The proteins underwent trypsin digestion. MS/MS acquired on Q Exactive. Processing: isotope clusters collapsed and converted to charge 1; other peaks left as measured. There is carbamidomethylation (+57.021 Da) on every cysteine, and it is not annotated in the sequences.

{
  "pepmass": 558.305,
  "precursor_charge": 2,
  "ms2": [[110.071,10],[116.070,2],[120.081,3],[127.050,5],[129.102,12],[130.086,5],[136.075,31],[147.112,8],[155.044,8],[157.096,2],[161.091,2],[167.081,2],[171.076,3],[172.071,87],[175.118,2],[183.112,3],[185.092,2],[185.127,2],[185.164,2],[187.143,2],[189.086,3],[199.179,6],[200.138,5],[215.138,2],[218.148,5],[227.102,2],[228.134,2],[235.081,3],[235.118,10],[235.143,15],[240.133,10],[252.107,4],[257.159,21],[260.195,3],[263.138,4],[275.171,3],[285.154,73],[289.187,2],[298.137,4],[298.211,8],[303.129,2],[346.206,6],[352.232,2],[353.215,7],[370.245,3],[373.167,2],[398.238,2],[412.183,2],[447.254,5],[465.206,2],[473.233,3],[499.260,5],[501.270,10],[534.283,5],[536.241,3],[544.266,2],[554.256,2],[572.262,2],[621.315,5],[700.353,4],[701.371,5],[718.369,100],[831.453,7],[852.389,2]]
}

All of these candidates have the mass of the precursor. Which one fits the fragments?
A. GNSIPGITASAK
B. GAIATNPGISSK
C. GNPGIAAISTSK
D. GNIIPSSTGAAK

The answer is GNIIPSSTGAAK, option D.

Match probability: 99%
Peak annotations: y1 = 147.11 | y2 = 218.15 | y3 = 289.19 | y4 = 346.21 | y5 = 447.25 | y6 = 534.28 | y7 = 621.32 | y8 = 718.37 | y9 = 831.45 | b2 = 172.07 | b3 = 285.15 | b4 = 398.24 | y1-H2O = 129.10 | y1-NH3 = 130.09 | y2-H2O = 200.14 | y8-H2O = 700.35 | b2-NH3 = 155.04 | a3 = 257.16 | a4 = 370.25 | int. PS-CO = 157.10 | int. ST-CO = 161.09 | int. PS-H2O = 167.08 | int. ST-H2O = 171.08 | int. PS = 185.09 | int. ST = 189.09 | int. NI = 228.13 | int. PSST = 373.17